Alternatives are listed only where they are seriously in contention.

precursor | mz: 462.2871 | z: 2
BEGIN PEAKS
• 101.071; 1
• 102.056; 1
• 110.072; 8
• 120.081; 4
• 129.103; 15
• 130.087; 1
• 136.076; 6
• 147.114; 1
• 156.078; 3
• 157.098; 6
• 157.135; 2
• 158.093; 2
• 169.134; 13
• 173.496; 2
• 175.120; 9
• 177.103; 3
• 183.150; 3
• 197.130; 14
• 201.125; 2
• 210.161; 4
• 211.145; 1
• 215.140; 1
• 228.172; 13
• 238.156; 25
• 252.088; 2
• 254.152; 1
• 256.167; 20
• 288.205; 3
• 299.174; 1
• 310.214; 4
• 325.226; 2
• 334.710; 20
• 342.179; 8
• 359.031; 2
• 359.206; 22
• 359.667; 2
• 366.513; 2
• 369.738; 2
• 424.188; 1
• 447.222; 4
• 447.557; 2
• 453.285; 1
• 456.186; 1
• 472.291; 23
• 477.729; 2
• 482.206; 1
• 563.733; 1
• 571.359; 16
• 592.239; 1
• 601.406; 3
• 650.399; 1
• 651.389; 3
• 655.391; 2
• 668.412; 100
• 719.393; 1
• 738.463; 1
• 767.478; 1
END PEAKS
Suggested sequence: AALPVSPLR
Probability correct: 50%
Other contenders: AALVPSPLR, 25%; none of these, 25%
The order of two neighbouring residues is in doubt.
Neutral mass: 922.560 Da
Peak assignments, assuming the first: 668.412 (y6), 238.156 (b3-H2O), 472.291 (y4), 256.167 (b3), 334.710 (y6²⁺), 571.359 (y5), 197.130 (int. PV), 169.134 (int. PV-CO), 228.172 (a3), 175.120 (y1), 310.214 (int. LPV), 288.205 (y2), 651.389 (y6-NH3), 183.150 (int. LP-CO), 158.093 (y1-NH3), 453.285 (p-H2O²⁺), 211.145 (int. LP), 650.399 (y6-H2O)

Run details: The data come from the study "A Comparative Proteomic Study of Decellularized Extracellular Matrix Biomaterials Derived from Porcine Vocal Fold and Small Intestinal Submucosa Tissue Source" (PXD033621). The sample under study is from Sus scrofa. Proteolysis: trypsin. Instrument = Orbitrap Fusion.